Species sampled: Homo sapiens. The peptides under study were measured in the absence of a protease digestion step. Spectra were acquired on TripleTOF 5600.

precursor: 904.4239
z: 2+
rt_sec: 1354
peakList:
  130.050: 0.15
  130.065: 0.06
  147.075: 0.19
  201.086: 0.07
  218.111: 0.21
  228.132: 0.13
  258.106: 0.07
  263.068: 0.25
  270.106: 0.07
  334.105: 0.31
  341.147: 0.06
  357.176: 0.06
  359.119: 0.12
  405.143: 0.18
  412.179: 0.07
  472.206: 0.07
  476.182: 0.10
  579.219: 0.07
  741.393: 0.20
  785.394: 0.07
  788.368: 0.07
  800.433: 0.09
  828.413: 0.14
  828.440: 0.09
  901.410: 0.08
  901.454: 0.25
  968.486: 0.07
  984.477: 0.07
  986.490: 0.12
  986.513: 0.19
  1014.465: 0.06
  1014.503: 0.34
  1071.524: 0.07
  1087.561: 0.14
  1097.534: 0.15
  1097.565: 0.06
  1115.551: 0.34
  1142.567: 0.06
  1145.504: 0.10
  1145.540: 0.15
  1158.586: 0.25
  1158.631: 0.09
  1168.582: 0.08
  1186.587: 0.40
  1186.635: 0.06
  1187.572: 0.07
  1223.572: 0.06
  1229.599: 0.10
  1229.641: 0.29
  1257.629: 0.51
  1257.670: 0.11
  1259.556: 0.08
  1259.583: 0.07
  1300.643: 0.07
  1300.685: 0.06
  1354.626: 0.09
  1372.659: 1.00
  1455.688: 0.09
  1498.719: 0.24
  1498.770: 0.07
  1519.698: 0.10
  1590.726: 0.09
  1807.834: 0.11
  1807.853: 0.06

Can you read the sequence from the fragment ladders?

The neutral mass is 1806.833 Da for the 2+ precursor at m/z 904.4239.

Reading from the N-terminal end, the b series starts at a proton (1.007):
b2 228.132: +227.125 = tentatively A + R, or L/I + N, or Q + V, order unknown
b3 357.176: +129.044 = E
b4 472.206: +115.030 = D
b6 741.393: +269.187 = tentatively L/I + R, order unknown
b7 828.413: +87.020 = S
b8 1014.503: +186.090 = W
b9 1115.551: +101.048 = T
b10 1186.587: +71.036 = A
b11 1257.629: +71.042 = A
b12 1372.659: +115.030 = D
b13 1519.698: +147.039 = M(+15.99)
b14 1590.726: +71.028 = A
From the final b ion to the full peptide (MH+, water subtracted): 199.10 = tentatively A + Q, order unknown

That gives [gap 227.125]ED[gap 269.187]SWTAADM[Oxidation]A[gap 199.10]; these steps do not settle the rest.

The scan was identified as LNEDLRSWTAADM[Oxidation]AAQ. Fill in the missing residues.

227.125: LN, 227.127 by calculation
269.187: LR, 269.185 by calculation
199.10: AQ, 199.096 by calculation
Total: 1806.821 Da calculated, 1806.833 Da from the precursor.

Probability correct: 99%
Fragment matches:
| m/z | ion |
|---|---|
| 130.050 | y(1)-NH3+ |
| 147.075 | y(1)+ |
| 201.086 | y(2)-NH3+ |
| 218.111 | y(2)+ |
| 228.132 | b(2)+ |
| 258.106 | internal AAD |
| 263.068 | internal DM[Oxidation] |
| 334.105 | internal ADM[Oxidation] |
| 357.176 | b(3)+ |
| 359.119 | internal NED |
| 405.143 | internal AADM[Oxidation] |
| 472.206 | b(4)+ |
| 741.393 | b(6)+ |
| 800.433 | a(7)+ |
| 828.413 | b(7)+ |
| 986.513 | a(8)+ |
| 1014.503 | b(8)+ |
| 1087.561 | a(9)+ |
| 1097.534 | b(9)-H2O+ |
| 1115.551 | b(9)+ |
| 1158.586 | a(10)+ |
| 1168.582 | b(10)-H2O+ |
| 1186.587 | b(10)+ |
| 1187.572 | b(10)+ isotope |
| 1223.572 | y(11)+ |
| 1229.641 | a(11)+ |
| 1257.629 | b(11)+ |
| 1354.626 | b(12)-H2O+ |
| 1372.659 | b(12)+ |
| 1455.688 | b(13)-CH4SO+ |
| 1519.698 | b(13)+ |
| 1590.726 | b(14)+ |
| 1807.834 | precursor+ |